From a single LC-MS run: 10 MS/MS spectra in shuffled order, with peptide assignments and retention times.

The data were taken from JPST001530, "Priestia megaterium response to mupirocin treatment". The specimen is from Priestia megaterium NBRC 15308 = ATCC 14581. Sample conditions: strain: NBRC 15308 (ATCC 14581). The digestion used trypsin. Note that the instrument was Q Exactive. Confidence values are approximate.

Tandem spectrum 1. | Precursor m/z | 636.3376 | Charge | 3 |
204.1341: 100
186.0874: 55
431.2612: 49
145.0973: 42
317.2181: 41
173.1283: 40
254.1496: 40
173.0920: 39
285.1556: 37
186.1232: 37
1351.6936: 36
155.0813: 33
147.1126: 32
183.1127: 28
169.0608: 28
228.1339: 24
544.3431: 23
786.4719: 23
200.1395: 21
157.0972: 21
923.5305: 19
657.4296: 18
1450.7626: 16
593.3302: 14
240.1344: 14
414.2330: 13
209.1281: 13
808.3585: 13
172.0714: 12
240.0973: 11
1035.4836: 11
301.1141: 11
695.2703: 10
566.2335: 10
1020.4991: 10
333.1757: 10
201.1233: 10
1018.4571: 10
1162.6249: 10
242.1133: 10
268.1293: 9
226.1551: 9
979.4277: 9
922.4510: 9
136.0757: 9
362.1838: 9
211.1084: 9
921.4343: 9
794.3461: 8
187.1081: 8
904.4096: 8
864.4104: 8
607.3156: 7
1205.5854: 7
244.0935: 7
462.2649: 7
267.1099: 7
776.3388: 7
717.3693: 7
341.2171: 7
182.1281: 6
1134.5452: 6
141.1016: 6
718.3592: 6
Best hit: ATVGQVGNEQHELINIGK
Posterior probability: 99%
Fragment annotation: a(2)+ = 145.0973, y(1)+ = 147.1126, b(2)-H2O+ = 155.0813, internal-VG = 157.0972, internal-GN = 172.0714, b(2)+ = 173.0920, internal-TV-CO = 173.1283, internal-TV-H2O = 183.1127, internal-GQ = 186.0874, y(2)-H2O+ = 186.1232, y(2)-NH3+ = 187.1081, internal-QV-CO = 200.1395, internal-TV = 201.1233, y(2)+ = 204.1341, internal-QV = 228.1339, internal-NE = 244.0935, b(3)-H2O+ = 254.1496, internal-HE = 267.1099, internal-VGQ = 285.1556, internal-GNE = 301.1141, y(3)+ = 317.2181, internal-LIN = 341.2171, y(4)-NH3+ = 414.2330, y(4)+ = 431.2612, y(8)++ = 462.2649, y(5)+ = 544.3431, y(6)+ = 657.4296, y(13)-NH3++ = 717.3693, y(7)+ = 786.4719, y(8)+ = 923.5305, y(10)-H2O+ = 1162.6249, y(12)+ = 1351.6936, y(13)+ = 1450.7626
Recorded at 46.4 min

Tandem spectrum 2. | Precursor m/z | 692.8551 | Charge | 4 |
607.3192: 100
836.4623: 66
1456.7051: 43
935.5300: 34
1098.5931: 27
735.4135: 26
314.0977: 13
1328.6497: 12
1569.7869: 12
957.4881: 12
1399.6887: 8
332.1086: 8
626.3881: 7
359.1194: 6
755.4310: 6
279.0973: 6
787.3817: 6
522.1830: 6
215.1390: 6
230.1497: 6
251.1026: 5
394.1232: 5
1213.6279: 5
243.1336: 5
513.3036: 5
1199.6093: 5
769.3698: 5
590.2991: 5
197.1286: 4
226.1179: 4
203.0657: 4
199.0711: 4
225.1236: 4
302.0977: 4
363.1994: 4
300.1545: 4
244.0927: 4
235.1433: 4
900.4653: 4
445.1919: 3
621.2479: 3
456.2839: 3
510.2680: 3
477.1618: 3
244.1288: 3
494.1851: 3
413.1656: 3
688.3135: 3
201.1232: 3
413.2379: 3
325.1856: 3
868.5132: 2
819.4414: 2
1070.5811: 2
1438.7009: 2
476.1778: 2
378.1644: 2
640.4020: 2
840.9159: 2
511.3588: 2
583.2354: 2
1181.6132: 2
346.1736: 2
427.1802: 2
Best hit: DSEIDKVLGLELGADDYVTKPFSTR
Posterior probability: 99%
Fragment annotation: internal-VT = 201.1232, b(2)+ = 203.0657, internal-EI-CO = 215.1390, internal-EI-H2O = 225.1236, internal-TK = 230.1497, internal-EI = 243.1336, internal-GAD = 244.0927, internal-DK = 244.1288, internal-DY-CO = 251.1026, internal-DY = 279.0973, internal-GLE = 300.1545, internal-ADD = 302.0977, b(3)-H2O+ = 314.0977, b(3)+ = 332.1086, y(3)-NH3+ = 346.1736, internal-GADD = 359.1194, y(3)+ = 363.1994, internal-DYV = 378.1644, internal-DDY = 394.1232, internal-LGLE = 413.2379, b(4)-H2O+ = 427.1802, b(4)+ = 445.1919, internal-IDKV = 456.2839, y(4)+ = 510.2680, y(5)+ = 607.3192, b(6)+ = 688.3135, y(6)+ = 735.4135, b(7)-H2O+ = 769.3698, b(7)+ = 787.3817, y(7)-NH3+ = 819.4414, y(7)+ = 836.4623, y(15)-H2O++ = 840.9159, b(8)+ = 900.4653, y(8)+ = 935.5300, b(9)+ = 957.4881, b(10)+ = 1070.5811, y(9)+ = 1098.5931, b(11)-H2O+ = 1181.6132, b(11)+ = 1199.6093, y(10)+ = 1213.6279, y(11)+ = 1328.6497, y(12)+ = 1399.6887, y(13)-H2O+ = 1438.7009, y(13)+ = 1456.7051, y(14)+ = 1569.7869
Recorded at 99.1 min

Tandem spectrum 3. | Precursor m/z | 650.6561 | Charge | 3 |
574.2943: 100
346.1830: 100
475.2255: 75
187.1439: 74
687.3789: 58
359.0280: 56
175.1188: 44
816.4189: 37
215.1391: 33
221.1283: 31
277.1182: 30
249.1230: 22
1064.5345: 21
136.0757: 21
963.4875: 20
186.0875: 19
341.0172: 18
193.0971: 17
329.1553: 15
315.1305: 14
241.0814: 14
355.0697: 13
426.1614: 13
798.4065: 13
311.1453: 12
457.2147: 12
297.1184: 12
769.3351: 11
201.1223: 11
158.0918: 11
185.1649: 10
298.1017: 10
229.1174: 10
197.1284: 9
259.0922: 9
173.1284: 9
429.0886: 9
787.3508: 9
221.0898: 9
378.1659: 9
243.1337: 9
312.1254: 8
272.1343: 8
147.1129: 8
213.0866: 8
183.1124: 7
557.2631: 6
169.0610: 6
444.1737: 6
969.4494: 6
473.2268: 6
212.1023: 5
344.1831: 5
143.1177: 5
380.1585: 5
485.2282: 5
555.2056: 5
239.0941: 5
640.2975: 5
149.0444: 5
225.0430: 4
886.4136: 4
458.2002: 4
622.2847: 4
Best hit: TLEEGQEVTFEIVEGNR
Posterior probability: 99%
Fragment annotation: y(1)-NH3+ = 158.0918, internal-VT-CO = 173.1284, y(1)+ = 175.1188, internal-VT-H2O = 183.1124, internal-GQ = 186.0875, a(2)+ = 187.1439, b(2)-H2O+ = 197.1284, internal-VT = 201.1223, b(2)+ = 215.1391, internal-TF-CO = 221.1283, internal-EV = 229.1174, internal-EE-H2O = 241.0814, internal-LE = 243.1337, internal-TF = 249.1230, internal-EE = 259.0922, y(2)-NH3+ = 272.1343, internal-FE = 277.1182, internal-EGQ-H2O = 297.1184, internal-EGQ = 315.1305, y(3)-NH3+ = 329.1553, b(3)+ = 344.1831, y(3)+ = 346.1830, internal-TFE = 378.1659, internal-EEGQ = 444.1737, y(4)-H2O+ = 457.2147, y(4)-NH3+ = 458.2002, b(4)+ = 473.2268, y(4)+ = 475.2255, y(5)-NH3+ = 557.2631, y(5)+ = 574.2943, b(6)-H2O+ = 640.2975, y(6)+ = 687.3789, b(7)-H2O+ = 769.3351, b(7)+ = 787.3508, y(7)-H2O+ = 798.4065, y(7)+ = 816.4189, b(8)+ = 886.4136, y(8)+ = 963.4875, b(9)-H2O+ = 969.4494, y(9)+ = 1064.5345
Recorded at 82.1 min

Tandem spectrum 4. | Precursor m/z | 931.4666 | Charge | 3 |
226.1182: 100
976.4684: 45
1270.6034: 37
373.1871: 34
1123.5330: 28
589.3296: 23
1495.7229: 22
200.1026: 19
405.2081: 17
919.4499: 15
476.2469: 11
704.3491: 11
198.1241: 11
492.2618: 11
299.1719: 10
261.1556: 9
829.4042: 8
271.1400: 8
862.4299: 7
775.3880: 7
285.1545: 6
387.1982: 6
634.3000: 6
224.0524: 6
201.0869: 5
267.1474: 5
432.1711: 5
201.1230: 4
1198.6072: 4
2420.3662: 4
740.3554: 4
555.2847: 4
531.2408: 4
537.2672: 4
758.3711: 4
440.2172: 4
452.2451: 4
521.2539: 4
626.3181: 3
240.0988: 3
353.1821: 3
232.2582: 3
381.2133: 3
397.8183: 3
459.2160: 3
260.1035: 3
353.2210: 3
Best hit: ASSGEVLNAVAQAVPQFFGGSADLAGSNK
Posterior probability: 99%
Fragment annotation: internal-PQ-CO = 198.1241, internal-AQ = 200.1026, internal-PQ = 226.1182, y(2)+ = 261.1556, internal-AQA = 271.1400, internal-NAV = 285.1545, internal-LNA = 299.1719, internal-PQF = 373.1871, y(4)-H2O+ = 387.1982, y(4)+ = 405.2081, b(5)+ = 432.1711, y(5)-NH3+ = 459.2160, y(5)+ = 476.2469, b(6)+ = 531.2408, y(6)+ = 589.3296, b(7)-H2O+ = 626.3181, internal-PQFFGG = 634.3000, y(7)+ = 704.3491, b(8)-H2O+ = 740.3554, b(8)+ = 758.3711, y(8)+ = 775.3880, b(9)+ = 829.4042, y(9)+ = 862.4299, y(10)+ = 919.4499, y(11)+ = 976.4684, y(12)+ = 1123.5330, b(13)+ = 1198.6072, y(13)+ = 1270.6034, y(15)+ = 1495.7229
Recorded at 103.9 min

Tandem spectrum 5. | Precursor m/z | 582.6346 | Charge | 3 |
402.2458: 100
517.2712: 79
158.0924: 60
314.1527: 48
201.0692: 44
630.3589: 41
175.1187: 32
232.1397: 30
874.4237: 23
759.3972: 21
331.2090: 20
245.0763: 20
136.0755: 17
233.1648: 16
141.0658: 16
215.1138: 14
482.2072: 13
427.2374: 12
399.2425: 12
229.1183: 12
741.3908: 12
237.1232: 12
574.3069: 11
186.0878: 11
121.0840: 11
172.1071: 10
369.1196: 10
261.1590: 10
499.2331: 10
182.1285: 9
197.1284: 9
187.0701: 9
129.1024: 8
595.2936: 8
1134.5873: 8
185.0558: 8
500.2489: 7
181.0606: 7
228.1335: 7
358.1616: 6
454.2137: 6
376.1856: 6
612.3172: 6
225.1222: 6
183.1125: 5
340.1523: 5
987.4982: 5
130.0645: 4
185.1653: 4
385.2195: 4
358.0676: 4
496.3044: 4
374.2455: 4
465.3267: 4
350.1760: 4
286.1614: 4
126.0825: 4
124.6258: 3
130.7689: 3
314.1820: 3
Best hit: NAPCIIFIDEIDAVGR
Posterior probability: 99%
Fragment annotation: a(2)+ = 158.0924, y(1)+ = 175.1187, b(2)+ = 186.0878, internal-DA = 187.0701, internal-PC = 201.0692, y(2)-NH3+ = 215.1138, internal-AVG = 228.1335, internal-ID = 229.1183, y(2)+ = 232.1397, internal-IF-CO = 233.1648, internal-DE = 245.0763, internal-IF = 261.1590, internal-PCI = 314.1527, y(3)-NH3+ = 314.1820, y(3)+ = 331.2090, internal-IDE-H2O = 340.1523, internal-IDE = 358.1616, b(4)-NH3+ = 369.1196, internal-IIF = 374.2455, internal-FID = 376.1856, y(4)-NH3+ = 385.2195, y(4)+ = 402.2458, internal-PCII = 427.2374, b(5)-NH3+ = 482.2072, b(5)+ = 499.2331, y(5)-NH3+ = 500.2489, y(5)+ = 517.2712, internal-PCIIF = 574.3069, b(6)-NH3+ = 595.2936, b(6)+ = 612.3172, y(6)+ = 630.3589, y(7)-H2O+ = 741.3908, b(7)+ = 759.3972, y(8)+ = 874.4237, b(9)+ = 987.4982, y(10)+ = 1134.5873
Recorded at 103.0 min

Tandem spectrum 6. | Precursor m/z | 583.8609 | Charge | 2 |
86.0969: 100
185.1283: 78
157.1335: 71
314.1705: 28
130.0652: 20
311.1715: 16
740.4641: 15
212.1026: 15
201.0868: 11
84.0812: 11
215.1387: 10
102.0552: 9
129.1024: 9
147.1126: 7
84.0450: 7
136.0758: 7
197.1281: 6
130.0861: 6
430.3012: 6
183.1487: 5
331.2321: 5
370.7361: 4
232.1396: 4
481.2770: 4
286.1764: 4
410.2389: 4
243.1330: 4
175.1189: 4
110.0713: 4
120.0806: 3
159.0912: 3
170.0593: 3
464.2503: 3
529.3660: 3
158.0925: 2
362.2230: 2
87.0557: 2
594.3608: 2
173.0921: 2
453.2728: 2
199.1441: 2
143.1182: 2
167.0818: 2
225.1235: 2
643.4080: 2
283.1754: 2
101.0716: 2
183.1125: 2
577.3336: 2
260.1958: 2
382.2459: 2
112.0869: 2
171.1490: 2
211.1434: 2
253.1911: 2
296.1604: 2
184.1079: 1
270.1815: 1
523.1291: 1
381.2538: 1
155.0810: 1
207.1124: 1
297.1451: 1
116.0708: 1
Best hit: LAELPNVVALK
Posterior probability: 99%
Fragment annotation: immonium E-H2O = 84.0450, immonium K-NH3 = 84.0812, immonium L/I = 86.0969, immonium N = 87.0557, immonium E = 102.0552, y(1)-H2O+ = 129.1024, y(1)-NH3+ = 130.0861, y(1)+ = 147.1126, a(2)+ = 157.1335, internal-VV-CO = 171.1490, internal-AE-CO = 173.0921, internal-LP-CO = 183.1487, internal-PN-CO = 184.1079, b(2)+ = 185.1283, internal-VV = 199.1441, internal-AE = 201.0868, internal-LP = 211.1434, internal-PN = 212.1026, internal-EL-CO = 215.1387, internal-EL-H2O = 225.1235, internal-EL = 243.1330, y(2)+ = 260.1958, internal-VVA = 270.1815, a(3)+ = 286.1764, b(3)-H2O+ = 296.1604, internal-PNV = 311.1715, b(3)+ = 314.1705, y(3)+ = 331.2321, y(7)-NH3++ = 362.2230, y(7)++ = 370.7361, internal-PNVV = 410.2389, y(4)+ = 430.3012, internal-PNVVA = 481.2770, y(5)+ = 529.3660, internal-PNVVAL = 594.3608, y(6)+ = 643.4080, y(7)+ = 740.4641
Recorded at 72.6 min

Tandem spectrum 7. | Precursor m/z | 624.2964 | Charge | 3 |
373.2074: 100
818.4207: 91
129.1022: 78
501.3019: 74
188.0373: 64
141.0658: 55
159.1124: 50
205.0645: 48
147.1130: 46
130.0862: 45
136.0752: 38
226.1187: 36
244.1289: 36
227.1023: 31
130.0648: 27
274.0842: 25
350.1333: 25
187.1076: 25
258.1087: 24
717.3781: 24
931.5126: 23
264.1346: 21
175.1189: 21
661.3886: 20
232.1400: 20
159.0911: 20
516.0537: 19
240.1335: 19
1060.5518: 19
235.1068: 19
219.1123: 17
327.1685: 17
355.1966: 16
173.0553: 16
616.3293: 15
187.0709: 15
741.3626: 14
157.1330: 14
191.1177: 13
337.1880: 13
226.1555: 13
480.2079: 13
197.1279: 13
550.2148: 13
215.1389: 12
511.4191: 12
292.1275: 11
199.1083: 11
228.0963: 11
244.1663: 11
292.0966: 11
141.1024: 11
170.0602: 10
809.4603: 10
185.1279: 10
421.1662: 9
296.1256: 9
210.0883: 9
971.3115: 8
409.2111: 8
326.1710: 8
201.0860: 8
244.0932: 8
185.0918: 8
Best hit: GM(ox)SVSDFAEITTDKPEK
Posterior probability: 99%
Fragment annotation: y(1)-H2O+ = 129.1022, y(1)-NH3+ = 130.0862, b(2)-CH4SO+ = 141.0658, y(1)+ = 147.1130, y(3)++ = 187.1076, b(2)+ = 205.0645, b(3)-CH4SO+ = 228.0963, b(3)-H2O+ = 274.0842, b(3)+ = 292.0966, b(4)-CH4SO+ = 327.1685, internal-SDF = 350.1333, y(3)-H2O+ = 355.1966, y(3)+ = 373.2074, y(4)+ = 501.3019, y(5)+ = 616.3293, y(6)+ = 717.3781, y(7)+ = 818.4207, y(8)+ = 931.5126, y(9)+ = 1060.5518
Recorded at 62.1 min

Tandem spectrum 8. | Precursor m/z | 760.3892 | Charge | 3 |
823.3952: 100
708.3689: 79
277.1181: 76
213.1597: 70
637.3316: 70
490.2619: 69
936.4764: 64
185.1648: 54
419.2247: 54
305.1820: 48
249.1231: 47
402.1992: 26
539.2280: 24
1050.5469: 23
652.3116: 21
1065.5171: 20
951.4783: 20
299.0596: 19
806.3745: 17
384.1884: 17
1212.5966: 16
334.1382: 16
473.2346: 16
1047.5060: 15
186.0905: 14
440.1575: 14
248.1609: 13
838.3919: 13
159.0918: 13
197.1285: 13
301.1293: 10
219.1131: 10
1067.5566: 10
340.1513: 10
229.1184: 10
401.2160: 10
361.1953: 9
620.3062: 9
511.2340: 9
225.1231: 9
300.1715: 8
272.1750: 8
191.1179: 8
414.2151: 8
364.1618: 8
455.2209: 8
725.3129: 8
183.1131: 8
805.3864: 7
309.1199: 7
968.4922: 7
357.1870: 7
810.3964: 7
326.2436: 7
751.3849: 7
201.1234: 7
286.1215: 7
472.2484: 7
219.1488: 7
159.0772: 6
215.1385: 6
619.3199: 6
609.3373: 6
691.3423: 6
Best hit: LVIWNGPMGVFELDAFANGTK
Posterior probability: 99%
Fragment annotation: internal-GT = 159.0772, immonium W = 159.0918, a(2)+ = 185.1648, internal-AF-CO = 191.1179, internal-LD-CO = 201.1234, b(2)+ = 213.1597, internal-AF = 219.1131, internal-LD = 229.1184, y(2)+ = 248.1609, internal-FE-CO = 249.1231, internal-IW-CO = 272.1750, internal-FE = 277.1181, internal-GPM = 286.1215, internal-IW = 300.1715, internal-WN = 301.1293, y(3)+ = 305.1820, b(3)+ = 326.2436, internal-DAF = 334.1382, y(4)-H2O+ = 401.2160, y(4)-NH3+ = 402.1992, internal-IWN = 414.2151, y(4)+ = 419.2247, y(5)-H2O+ = 472.2484, y(5)-NH3+ = 473.2346, y(5)+ = 490.2619, b(5)-NH3+ = 609.3373, y(6)-H2O+ = 619.3199, y(6)-NH3+ = 620.3062, y(6)+ = 637.3316, y(7)-NH3+ = 691.3423, y(7)+ = 708.3689, y(8)-H2O+ = 805.3864, y(8)-NH3+ = 806.3745, y(8)+ = 823.3952, y(9)+ = 936.4764, b(9)-NH3+ = 951.4783, b(9)+ = 968.4922, y(10)-H2O+ = 1047.5060, b(10)-NH3+ = 1050.5469, y(10)+ = 1065.5171, b(10)+ = 1067.5566, y(11)+ = 1212.5966
Recorded at 106.7 min

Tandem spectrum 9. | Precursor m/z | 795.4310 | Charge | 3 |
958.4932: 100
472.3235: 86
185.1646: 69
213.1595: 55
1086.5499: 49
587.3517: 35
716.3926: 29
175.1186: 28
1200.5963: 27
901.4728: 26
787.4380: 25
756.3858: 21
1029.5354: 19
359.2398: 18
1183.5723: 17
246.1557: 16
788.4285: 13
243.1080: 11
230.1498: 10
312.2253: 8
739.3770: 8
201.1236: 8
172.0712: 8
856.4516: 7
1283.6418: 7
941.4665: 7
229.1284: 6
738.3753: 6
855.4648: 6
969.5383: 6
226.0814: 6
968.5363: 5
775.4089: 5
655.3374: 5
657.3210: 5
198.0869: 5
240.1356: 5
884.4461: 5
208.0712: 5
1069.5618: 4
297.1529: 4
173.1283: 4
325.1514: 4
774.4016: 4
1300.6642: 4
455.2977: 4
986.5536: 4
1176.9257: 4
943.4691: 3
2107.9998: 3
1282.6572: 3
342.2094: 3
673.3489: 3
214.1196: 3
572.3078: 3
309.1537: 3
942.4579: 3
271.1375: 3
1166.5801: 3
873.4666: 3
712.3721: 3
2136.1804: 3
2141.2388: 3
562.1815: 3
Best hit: IVVTKENTTVVNGAGNAEDILAR
Posterior probability: 99%
Fragment annotation: internal-NG = 172.0712, internal-VT-CO = 173.1283, y(1)+ = 175.1186, a(2)+ = 185.1646, internal-VT = 201.1236, b(2)+ = 213.1595, internal-VN = 214.1196, y(2)-NH3+ = 229.1284, internal-TK = 230.1498, internal-NGA = 243.1080, y(2)+ = 246.1557, internal-VNG = 271.1375, b(3)+ = 312.2253, y(3)-NH3+ = 342.2094, y(3)+ = 359.2398, y(4)-NH3+ = 455.2977, y(4)+ = 472.3235, y(5)+ = 587.3517, y(6)+ = 716.3926, y(8)-NH3+ = 884.4461, y(8)+ = 901.4728, y(9)-NH3+ = 941.4665, y(9)+ = 958.4932, b(9)-H2O+ = 968.5363, b(9)-H2O+ M+1 = 969.5383, b(9)+ = 986.5536, y(10)+ = 1029.5354, y(11)+ = 1086.5499, y(12)-NH3+ = 1183.5723, y(12)+ = 1200.5963
Recorded at 57.7 min

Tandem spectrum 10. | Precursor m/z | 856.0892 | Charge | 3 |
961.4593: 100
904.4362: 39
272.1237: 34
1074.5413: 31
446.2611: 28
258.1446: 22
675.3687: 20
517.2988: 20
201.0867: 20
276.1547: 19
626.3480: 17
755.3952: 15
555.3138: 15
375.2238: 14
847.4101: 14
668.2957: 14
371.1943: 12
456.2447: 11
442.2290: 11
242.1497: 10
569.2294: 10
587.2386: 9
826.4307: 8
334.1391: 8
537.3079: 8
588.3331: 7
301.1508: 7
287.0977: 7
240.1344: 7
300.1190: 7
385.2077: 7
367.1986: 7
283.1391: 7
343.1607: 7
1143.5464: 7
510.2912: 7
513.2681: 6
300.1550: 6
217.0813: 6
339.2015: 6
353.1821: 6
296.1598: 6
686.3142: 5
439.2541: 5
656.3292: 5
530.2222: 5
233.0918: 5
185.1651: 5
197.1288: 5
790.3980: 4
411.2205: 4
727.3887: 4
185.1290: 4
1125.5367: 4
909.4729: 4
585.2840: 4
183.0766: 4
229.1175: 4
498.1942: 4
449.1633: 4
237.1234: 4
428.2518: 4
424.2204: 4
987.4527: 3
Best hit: AVAEALAEATDTYSVIGGGDSAAAVEK
Posterior probability: 99%
Fragment annotation: internal-AE-H2O = 183.0766, internal-AL = 185.1290, internal-AE = 201.0867, internal-TD = 217.0813, internal-VE = 229.1175, b(3)+ = 242.1497, y(2)-H2O+ = 258.1446, internal-AEA = 272.1237, y(2)+ = 276.1547, internal-GGGD = 287.0977, internal-VAE = 300.1550, internal-SAAA = 301.1508, b(4)-H2O+ = 353.1821, b(4)+ = 371.1943, y(3)+ = 375.2238, internal-AEAL = 385.2077, b(5)-H2O+ = 424.2204, y(4)-H2O+ = 428.2518, b(5)+ = 442.2290, y(4)+ = 446.2611, y(5)+ = 517.2988, b(6)-H2O+ = 537.3079, b(6)+ = 555.3138, y(6)+ = 588.3331, b(7)+ = 626.3480, y(7)+ = 675.3687, b(8)+ = 755.3952, y(8)+ = 790.3980, b(9)+ = 826.4307, y(9)+ = 847.4101, y(10)+ = 904.4362, b(10)-H2O+ = 909.4729, y(11)+ = 961.4593, y(12)+ = 1074.5413, b(12)-H2O+ = 1125.5367, b(12)+ = 1143.5464
Recorded at 94.2 min